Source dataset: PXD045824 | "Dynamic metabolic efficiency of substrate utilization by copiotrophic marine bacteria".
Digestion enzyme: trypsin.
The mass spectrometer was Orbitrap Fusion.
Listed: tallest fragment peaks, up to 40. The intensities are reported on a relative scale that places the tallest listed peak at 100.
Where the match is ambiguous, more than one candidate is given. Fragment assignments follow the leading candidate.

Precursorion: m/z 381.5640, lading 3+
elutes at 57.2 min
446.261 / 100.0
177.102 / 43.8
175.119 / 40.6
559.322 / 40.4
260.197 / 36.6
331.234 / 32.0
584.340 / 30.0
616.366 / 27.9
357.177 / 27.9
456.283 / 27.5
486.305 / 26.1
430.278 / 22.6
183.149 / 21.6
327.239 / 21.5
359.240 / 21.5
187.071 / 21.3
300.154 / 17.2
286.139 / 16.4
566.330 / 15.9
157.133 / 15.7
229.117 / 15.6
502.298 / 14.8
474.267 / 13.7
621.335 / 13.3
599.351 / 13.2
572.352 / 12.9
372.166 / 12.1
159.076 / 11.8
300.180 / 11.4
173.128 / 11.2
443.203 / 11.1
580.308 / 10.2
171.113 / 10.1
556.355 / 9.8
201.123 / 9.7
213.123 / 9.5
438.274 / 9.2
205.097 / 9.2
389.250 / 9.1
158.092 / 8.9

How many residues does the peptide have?
Residue count: 11.

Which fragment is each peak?
260.197 [y2 +LK], 331.234 [y3 +A], 446.261 [y4 +D], 616.366 [y6 +GI], 327.239 [b3 +KVV], 456.283 [b4 +E], 584.340 [b6 +AG], 438.274 [b4-H2O], 566.330 [b6-H2O], 286.139 [internal GID], 300.154 [internal VEA], 357.177 [internal VEAG]

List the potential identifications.
KVVEAGIDALK
Posterior probability: 0.99
Close rivals: none close

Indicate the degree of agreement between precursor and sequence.
The error is -0.4 ppm relative to the theoretical m/z of 381.5642.

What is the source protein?
Glutamate synthase [NADPH] large chain (gltB, Q5LLZ6, Ruegeria pomeroyi), residues 49 to 59.

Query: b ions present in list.
b3, b4 and b6.

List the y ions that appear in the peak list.
y2, y3, y4 and y6.